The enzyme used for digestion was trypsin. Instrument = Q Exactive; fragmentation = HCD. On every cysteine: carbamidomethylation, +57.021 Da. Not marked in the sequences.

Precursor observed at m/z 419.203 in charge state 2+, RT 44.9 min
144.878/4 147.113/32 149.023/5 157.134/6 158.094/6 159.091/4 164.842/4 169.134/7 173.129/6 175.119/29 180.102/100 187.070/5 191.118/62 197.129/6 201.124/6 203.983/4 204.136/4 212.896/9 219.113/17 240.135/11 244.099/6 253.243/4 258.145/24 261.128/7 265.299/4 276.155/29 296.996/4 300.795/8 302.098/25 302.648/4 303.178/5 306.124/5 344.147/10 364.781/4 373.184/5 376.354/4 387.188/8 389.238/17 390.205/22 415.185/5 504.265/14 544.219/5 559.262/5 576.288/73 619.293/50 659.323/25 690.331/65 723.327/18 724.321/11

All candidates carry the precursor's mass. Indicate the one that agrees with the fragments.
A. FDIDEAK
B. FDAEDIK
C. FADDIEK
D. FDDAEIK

C
b and y ions matched in the spectrum: 2 for A, 3 for B, 7 for C and 3 for D.

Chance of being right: 99%
Annotation: y1 147.113, a2 191.118, b2 219.113, y2-H2O 258.145, y2 276.155, internal ADD 302.098, internal DDI 344.147, y3 389.238, internal ADDI 415.185, y4 504.265, y5 619.293, y6 690.331